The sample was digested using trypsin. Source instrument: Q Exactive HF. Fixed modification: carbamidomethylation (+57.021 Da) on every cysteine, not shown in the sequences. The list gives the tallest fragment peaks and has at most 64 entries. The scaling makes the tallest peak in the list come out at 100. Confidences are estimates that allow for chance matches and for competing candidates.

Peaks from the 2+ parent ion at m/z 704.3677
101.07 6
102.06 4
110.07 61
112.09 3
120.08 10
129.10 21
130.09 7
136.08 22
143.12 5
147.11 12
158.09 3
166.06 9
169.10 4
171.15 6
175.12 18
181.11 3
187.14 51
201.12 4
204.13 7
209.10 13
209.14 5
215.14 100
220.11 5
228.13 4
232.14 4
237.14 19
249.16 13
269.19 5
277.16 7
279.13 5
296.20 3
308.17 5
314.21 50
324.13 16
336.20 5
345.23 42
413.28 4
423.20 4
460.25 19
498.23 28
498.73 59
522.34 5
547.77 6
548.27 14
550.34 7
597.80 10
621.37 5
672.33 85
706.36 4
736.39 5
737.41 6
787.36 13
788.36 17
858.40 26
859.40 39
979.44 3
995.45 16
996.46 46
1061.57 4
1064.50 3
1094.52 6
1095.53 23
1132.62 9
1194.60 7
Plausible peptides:
1) TLVVHADPDDLGR - 0.99
Chemical formula: C60H98N18O21 | Monoisotopic mass: 1406.7154 Da | Mass error: +3.9 ppm | Explained intensity: 61% | Measured neutral mass: 1406.721 Da
Ions assigned: 110.07 -> immonium H; 112.09 -> immonium R-17; 158.09 -> y_1-17; 175.12 -> y_1; 181.11 -> int HA-28; 187.14 -> a_2; 209.10 -> int HA; 209.14 -> int VH-28; 215.14 -> b_2; 232.14 -> y_2; 237.14 -> int VH; 296.20 -> b_3-18; 308.17 -> int VHA; 314.21 -> b_3; 324.13 -> int HAD; 336.20 -> int VVH; 345.23 -> y_3; 413.28 -> b_4; 423.20 -> int VHAD; 460.25 -> y_4; 498.23 -> y_9^2; 522.34 -> a_5; 547.77 -> y_10^2; 550.34 -> b_5; 621.37 -> b_6; 672.33 -> y_6; 736.39 -> b_7; 787.36 -> y_7; 858.40 -> y_8; 995.45 -> y_9; 1094.52 -> y_10